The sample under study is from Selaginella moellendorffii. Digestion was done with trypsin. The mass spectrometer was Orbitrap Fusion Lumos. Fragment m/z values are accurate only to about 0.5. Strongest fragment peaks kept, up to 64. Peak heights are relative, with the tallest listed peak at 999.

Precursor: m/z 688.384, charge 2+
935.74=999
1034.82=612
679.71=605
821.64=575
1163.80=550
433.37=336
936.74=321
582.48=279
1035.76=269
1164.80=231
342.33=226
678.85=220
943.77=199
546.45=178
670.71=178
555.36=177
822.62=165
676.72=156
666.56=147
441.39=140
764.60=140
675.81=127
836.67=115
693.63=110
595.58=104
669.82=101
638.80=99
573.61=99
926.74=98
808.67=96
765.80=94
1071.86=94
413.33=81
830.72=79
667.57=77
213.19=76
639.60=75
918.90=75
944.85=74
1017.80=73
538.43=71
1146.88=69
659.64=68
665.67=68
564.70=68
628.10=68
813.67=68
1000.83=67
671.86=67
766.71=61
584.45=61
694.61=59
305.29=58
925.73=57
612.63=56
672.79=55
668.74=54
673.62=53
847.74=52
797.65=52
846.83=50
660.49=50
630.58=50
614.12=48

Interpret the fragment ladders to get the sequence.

Neutral precursor mass: 1374.753 Da, from m/z 688.384 at charge 2+.

Start at 19.018 (water plus a proton) and follow the y series from the C-terminus:
y(n) 305.29: +286.27 = residues left unassigned
y(n) 433.37: +128.08 = a gap (could be K/Q, or A + G, in either order)
y(n) 546.45: +113.08 = L/I
y(n) 693.63: +147.18 = F
y(n) 764.60: +70.97 = A
y(n) 821.64: +57.04 = G
y(n) 935.74: +114.10 = N
y(n) 1034.82: +99.08 = V
y(n) 1163.80: +128.98 = E
What remains between the final y ion and the whole peptide (MH+)? 211.96 = a gap (could be D + P, or L/I + V, in either order)

The b ions, taken from the N-terminus, build up from a proton (1.007):
b2 213.19: +212.18 = a gap (could be D + P, or L/I + V, in either order)
b3 342.33: +129.14 = E
b4 441.39: +99.06 = V
b5 555.36: +113.97 = N
b6 612.63: +57.27 = G
b8 830.72: +218.09 = a gap (could be A + F, or A + M(+15.99), or C + D, or M + S, in either order)
b9 943.77: +113.05 = L/I
b10 1000.83: +57.06 = G
b11 1071.86: +71.03 = A
Mass difference, last b ion to MH+ minus H2O: 285.89 = residues left unassigned

Sequence with mass gaps: {212.18}EVNGAFLGA{286.27}. L = Leu or Ile.

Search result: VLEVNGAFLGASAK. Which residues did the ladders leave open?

VL accounts for the 212.18 gap (calc. 212.152).
SAK accounts for the 286.27 gap (calc. 286.164).
The peptide's calculated mass is 1374.751 Da.

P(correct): 99%
Ion assignments:
- 213.19: b2
- 305.29: y3
- 342.33: b3
- 433.37: y5
- 441.39: b4
- 538.43: b5-17
- 546.45: y6
- 555.36: b5
- 573.61: y12-18(2+)
- 582.48: y12(2+)
- 584.45: a6
- 595.58: b6-17
- 612.63: b6
- 665.67: b7-18
- 666.56: b7-17
- 667.57: b7-17 M+1
- 679.71: prec-18(2+)
- 693.63: y7
- 694.61: y7 M+1
- 764.60: y8
- 813.67: b8-17
- 821.64: y9
- 822.62: y9 M+1
- 830.72: b8
- 925.73: b9-18
- 926.74: b9-17
- 935.74: y10
- 936.74: y10 M+1
- 943.77: b9
- 944.85: b9 M+1
- 1000.83: b10
- 1017.80: y11-17
- 1034.82: y11
- 1035.76: y11 M+1
- 1071.86: b11
- 1163.80: y12
- 1164.80: y12 M+1